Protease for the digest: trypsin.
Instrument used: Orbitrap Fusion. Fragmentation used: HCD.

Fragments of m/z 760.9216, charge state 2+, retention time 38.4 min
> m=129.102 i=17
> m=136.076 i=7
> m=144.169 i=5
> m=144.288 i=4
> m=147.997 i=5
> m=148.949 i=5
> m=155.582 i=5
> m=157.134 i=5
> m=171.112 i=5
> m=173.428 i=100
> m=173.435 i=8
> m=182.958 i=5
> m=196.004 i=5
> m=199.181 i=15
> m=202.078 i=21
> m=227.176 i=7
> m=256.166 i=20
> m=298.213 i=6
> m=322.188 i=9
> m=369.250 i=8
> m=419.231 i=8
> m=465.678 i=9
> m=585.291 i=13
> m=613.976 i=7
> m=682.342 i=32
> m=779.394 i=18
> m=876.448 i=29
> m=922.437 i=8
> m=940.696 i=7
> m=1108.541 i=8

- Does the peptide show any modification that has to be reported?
  No, nothing to report.

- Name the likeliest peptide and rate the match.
  1. ILAALYPPPPPEDK (almost certain)

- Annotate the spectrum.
  129.102 → y1-18
136.076 → immonium Y
199.181 → a2
227.176 → b2
256.166 → int. LAA
298.213 → b3
369.250 → b4
419.231 → int. AALY
585.291 → y5
682.342 → y6
779.394 → y7
876.448 → y8

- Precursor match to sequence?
  Calculated m/z: 760.9216; error: 0.0 ppm.

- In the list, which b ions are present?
  b2, b3 and b4.

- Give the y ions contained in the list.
  y5, y6, y7 and y8.